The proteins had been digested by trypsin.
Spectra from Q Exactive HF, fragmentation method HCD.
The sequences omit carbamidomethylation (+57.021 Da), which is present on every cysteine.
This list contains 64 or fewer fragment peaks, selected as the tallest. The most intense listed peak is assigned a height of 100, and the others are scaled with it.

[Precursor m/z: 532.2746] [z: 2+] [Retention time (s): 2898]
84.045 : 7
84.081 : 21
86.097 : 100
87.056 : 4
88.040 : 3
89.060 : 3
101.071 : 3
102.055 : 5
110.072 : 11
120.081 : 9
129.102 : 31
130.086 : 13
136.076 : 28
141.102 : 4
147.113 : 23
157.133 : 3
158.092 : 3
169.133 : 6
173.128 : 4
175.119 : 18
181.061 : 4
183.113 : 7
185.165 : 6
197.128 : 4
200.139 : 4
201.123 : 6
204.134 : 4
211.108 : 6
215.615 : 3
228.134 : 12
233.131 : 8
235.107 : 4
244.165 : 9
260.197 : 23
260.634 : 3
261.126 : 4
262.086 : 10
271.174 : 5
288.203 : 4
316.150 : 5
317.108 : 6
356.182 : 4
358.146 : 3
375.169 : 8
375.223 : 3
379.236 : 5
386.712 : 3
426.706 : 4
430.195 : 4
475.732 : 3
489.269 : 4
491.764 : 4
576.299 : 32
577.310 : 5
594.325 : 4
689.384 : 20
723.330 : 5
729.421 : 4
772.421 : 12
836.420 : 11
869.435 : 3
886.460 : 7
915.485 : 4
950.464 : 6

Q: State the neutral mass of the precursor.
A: Computed: 1062.535 Da. Method: (m/z − 1.00728) × 2.

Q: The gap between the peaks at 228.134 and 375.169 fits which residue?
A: The interval measures 147.035 and matches methionine (M) with oxidation, residue mass 147.035.

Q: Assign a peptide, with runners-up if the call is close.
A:
#1 INM[+15.9949]ISNDLK | 99%

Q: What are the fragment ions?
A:
147.113  y1
260.197  y2
375.223  y3
489.269  y4
576.299  y5
689.384  y6
836.420  y7
950.464  y8
475.732  y8^2
228.134  b2
375.169  b3
129.102  y1-H2O
130.086  y1-NH3
772.421  y7-CH4SO
886.460  y8-CH4SO
211.108  b2-NH3
358.146  b3-NH3
200.139  a2
173.128  int(IS-CO)
183.113  int(IS-H2O)
201.123  int(IS)
233.131  int(M[+15.9949]I-CO)
261.126  int(M[+15.9949]I)
262.086  int(NM[+15.9949])
317.108  int(SND)
430.195  int(ISND)
84.081  immonium K-NH3
86.097  immonium L/I
87.056  immonium N
88.040  immonium D

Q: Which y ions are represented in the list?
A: y1, y2, y3, y4, y5, y6, y7 and y8.